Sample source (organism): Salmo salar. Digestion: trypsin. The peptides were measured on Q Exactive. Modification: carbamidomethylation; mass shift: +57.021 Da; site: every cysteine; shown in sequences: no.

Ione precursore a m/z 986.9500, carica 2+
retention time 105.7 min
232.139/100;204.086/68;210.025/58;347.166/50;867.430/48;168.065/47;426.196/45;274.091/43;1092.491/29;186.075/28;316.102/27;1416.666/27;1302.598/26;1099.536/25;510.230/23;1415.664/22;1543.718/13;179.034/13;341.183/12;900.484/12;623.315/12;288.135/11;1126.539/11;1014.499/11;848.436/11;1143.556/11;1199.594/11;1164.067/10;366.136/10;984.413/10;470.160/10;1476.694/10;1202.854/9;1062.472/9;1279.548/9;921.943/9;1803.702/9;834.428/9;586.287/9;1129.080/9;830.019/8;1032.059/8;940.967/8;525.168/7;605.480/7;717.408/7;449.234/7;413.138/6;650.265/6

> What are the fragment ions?
232.139 y2 +GR
347.166 y3 +N(+0.98)
510.230 y4 +Y
623.315 y5 +L
867.430 y7 +PF
1014.499 y8 +F
1302.598 y10 +CQ
1415.664 y11 +L
1543.718 y13 +GA
413.138 b5-NH3
470.160 b6-NH3
1416.666 y11 iso1

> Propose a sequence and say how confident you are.
GGNSNGALCQFPFLYN(+0.98)GR
Confidence: confident, 99%

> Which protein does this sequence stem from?
Fibronectin (fn1a, A0ABM3DPW9), residues 423 to 440; the same sequence is also encoded elsewhere (other genes: 2).

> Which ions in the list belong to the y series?
y2, y3, y4, y5, y7, y8, y10, y11 and y13.

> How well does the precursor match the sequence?
The theoretical value, m/z 986.9521, yields a relative error of -2.2 ppm.

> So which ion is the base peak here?
At m/z 232.139 the ion is y2, which denotes the last 2 residues (GR), charge 1+.